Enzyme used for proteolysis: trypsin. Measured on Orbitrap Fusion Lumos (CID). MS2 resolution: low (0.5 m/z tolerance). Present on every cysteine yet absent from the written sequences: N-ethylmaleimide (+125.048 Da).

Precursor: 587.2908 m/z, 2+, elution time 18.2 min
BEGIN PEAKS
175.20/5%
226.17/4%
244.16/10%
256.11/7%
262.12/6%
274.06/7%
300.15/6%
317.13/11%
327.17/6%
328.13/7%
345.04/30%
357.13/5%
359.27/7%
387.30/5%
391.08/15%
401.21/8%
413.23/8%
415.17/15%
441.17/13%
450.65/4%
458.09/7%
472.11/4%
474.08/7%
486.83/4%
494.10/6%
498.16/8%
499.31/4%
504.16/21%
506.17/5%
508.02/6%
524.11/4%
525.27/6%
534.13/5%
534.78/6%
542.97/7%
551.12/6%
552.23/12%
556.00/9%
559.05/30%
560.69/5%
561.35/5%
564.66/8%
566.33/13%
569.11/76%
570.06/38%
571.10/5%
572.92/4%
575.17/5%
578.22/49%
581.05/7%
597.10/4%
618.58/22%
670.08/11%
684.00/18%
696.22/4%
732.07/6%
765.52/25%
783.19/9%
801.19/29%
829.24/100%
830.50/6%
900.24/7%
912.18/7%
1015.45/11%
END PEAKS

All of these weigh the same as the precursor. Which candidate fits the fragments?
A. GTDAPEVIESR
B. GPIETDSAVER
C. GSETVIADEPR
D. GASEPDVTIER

A, sequence GTDAPEVIESR.

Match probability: 99%
Labelled peaks:
  256.11 b3-H2O
  262.12 y2
  274.06 b3
  317.13 a4
  327.17 b4-H2O
  345.04 b4
  391.08 y3
  415.17 y7 2+
  450.65 y8 2+
  504.16 y4
  559.05 y10 2+
  571.10 b6
  578.22 parent-H2O 2+
  670.08 b7
  783.19 b8
  829.24 y7
  1015.45 y9